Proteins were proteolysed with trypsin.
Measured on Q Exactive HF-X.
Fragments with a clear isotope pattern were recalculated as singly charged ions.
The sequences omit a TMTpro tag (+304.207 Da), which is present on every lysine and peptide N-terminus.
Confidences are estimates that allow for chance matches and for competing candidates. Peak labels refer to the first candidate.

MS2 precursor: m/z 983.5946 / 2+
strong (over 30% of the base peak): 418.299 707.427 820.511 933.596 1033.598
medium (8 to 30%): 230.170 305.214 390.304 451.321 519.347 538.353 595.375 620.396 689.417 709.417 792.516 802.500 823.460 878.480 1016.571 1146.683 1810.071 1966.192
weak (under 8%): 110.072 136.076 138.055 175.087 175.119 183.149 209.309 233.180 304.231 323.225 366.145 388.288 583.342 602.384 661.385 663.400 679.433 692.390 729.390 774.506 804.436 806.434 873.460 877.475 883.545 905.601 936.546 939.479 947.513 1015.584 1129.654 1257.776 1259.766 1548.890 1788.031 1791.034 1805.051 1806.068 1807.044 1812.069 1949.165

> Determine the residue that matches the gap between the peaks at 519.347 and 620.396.
The separation is 101.049, consistent with threonine (T) at residue mass 101.048.

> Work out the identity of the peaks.
1033.598: y7
933.596: b6
820.511: b5
418.299: b1
707.427: b4
802.500: b5-H2O
305.214: intact tag
823.460: y5
451.321: y1
390.304: a1
1966.192: precursor
595.375: y3
1016.571: y7-NH3
519.347: b2
792.516: a5
689.417: b4-H2O
620.396: b3
1146.683: y8
709.417: y4
538.353: y2
905.601: a6
1129.654: y8-NH3
679.433: a4
806.434: y5-NH3
1015.584: y7-H2O
1548.890: y12
602.384: b3-H2O
936.546: y6
1257.776: b9
1259.766: y9
692.390: y4-NH3

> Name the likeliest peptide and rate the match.
ITTSLLPINNGSK (confidence 99%)

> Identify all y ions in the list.
y1, y2, y3, y4, y5, y6, y7, y8, y9 and y12.